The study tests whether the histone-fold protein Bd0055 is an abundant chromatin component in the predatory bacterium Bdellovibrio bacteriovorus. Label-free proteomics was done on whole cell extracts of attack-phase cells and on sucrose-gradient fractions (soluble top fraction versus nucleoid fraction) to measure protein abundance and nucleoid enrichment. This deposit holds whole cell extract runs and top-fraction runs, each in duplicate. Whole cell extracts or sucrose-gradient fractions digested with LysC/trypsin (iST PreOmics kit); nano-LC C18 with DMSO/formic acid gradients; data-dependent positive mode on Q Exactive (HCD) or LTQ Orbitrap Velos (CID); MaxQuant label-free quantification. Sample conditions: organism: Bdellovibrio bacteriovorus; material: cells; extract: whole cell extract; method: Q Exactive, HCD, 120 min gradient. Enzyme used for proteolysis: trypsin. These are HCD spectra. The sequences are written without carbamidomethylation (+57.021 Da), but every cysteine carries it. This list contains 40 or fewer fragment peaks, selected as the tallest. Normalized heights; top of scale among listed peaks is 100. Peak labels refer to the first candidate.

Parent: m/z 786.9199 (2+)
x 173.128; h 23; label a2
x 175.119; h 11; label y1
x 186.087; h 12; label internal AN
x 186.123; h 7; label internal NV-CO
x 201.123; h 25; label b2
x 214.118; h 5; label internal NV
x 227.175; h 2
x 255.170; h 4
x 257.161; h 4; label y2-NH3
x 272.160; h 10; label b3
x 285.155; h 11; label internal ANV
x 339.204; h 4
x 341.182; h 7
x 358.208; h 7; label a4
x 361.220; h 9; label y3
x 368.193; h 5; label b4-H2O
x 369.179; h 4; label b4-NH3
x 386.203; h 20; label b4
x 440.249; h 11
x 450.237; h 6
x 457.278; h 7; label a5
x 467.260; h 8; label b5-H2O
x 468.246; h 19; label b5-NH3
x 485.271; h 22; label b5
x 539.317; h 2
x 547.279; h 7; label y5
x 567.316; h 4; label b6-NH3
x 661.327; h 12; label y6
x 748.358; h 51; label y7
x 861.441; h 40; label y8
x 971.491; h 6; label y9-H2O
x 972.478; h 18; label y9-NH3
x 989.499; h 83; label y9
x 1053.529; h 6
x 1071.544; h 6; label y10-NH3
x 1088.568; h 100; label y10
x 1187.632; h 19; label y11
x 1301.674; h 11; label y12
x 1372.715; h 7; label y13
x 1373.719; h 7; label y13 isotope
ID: SLANVVQLSNGESVR - high, 99%
Molecular formula: C65H113N21O24
Monoisotopic mass: 1571.8267 Da
Mass error: -0.9 ppm
Explained intensity: 93%
Cleavages seen: 11 of 14
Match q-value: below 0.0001
Protein's organism: Bdellovibrio bacteriovorus
Measured neutral mass: 1571.825 Da